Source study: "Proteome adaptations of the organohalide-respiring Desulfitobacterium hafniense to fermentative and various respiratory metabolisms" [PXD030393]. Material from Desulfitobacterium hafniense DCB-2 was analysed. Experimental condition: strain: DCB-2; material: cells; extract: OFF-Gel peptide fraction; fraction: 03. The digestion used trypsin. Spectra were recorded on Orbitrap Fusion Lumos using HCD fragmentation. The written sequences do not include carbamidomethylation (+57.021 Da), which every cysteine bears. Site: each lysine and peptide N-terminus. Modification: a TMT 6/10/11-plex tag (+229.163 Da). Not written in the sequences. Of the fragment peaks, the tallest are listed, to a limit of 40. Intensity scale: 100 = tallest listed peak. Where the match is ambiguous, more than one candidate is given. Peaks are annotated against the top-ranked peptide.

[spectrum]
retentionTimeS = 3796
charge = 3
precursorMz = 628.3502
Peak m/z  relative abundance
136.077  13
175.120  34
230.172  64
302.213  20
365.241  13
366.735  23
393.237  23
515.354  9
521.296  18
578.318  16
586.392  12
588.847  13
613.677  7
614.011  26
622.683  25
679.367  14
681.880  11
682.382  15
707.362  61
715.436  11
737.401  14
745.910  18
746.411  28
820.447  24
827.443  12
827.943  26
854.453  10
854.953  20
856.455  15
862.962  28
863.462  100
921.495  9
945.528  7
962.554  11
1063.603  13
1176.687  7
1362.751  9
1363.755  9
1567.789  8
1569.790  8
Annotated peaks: 175.120 -> y1 +R; 302.213 -> y3++ +AK; 366.735 -> y4++ +E; 962.554 -> y6 +TE; 1063.603 -> y7 +T; 1176.687 -> y8 +L; 588.847 -> y8++; 1362.751 -> y10 +GE; 681.880 -> y10++; 745.910 -> y11++ +Q; 393.237 -> b1 +Y; 521.296 -> b2 +Q; 578.318 -> b3 +G; 707.362 -> b4 +E; 820.447 -> b5 +L; 921.495 -> b6 +T; 515.354 -> y2-NH3; 586.392 -> y3-NH3; 715.436 -> y4-NH3; 945.528 -> y6-NH3; 737.401 -> y11-NH3++; 365.241 -> a1; 679.367 -> a4; 622.683 -> precursor-NH3+++; 136.077 -> imm. Y; 230.172 -> intact tag; 682.382 -> y10++ M+1; 746.411 -> y11++ M+1; 1363.755 -> y10 M+1
Candidates, best first:
1. YQGELTTEEAKR, confident
Modifications: only the fixed ones | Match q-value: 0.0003 | Species: Desulfitobacterium hafniense | Residues the ladder does not order: T7-E8, A10-K11